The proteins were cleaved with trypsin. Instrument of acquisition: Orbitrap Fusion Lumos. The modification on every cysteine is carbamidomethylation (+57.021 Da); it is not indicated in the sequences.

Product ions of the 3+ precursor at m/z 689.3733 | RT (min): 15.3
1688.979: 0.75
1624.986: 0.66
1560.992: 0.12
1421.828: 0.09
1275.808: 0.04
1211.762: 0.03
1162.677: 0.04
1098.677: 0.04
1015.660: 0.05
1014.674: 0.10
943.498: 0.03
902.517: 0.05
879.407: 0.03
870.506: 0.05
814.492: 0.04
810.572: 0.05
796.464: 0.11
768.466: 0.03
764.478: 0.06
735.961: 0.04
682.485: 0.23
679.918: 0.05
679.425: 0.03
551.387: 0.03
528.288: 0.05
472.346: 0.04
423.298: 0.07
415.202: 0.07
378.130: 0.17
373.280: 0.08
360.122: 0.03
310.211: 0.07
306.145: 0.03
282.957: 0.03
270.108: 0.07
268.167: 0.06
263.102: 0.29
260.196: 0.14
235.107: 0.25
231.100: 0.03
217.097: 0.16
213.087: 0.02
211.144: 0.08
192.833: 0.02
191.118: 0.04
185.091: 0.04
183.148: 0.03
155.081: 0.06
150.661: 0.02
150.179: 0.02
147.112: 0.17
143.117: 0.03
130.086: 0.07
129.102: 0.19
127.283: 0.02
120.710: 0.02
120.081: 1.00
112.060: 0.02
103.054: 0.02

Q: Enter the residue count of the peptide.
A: Its length is 18 residues.

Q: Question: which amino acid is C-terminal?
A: Lysine, i.e. K.

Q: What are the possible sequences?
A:
- FDDPGLM(+15.99)LM(+15.99)GFKPLVLLK | very high

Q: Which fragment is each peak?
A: 120.081 [imm(F)], 1688.979 [y15+], 1624.986 [y15-CH4SO+], 263.102 [b2+], 235.107 [a2+], 682.485 [y6+], 129.102 [y1-H2O+], 378.130 [b3+], 147.112 [y1+], 260.196 [y2+], 796.464 [y14++], 1014.674 [y9+], 1421.828 [y12+], 211.144 [internal PL], 373.280 [y3+], 270.108 [internal DPG], 423.298 [internal PLVL], 130.086 [y1-NH3+], 415.202 [internal PGLM(+15.99)], 310.211 [internal PLV], 155.081 [internal PG], 268.167 [internal PGL], 528.288 [internal PGLM(+15.99)L], 810.572 [y7+], 902.517 [y16++], 870.506 [y16-CH4SO++], 472.346 [y4+], 185.091 [internal DP-CO], 360.122 [b3-H2O+], 183.148 [internal PL-CO], 213.087 [internal DP]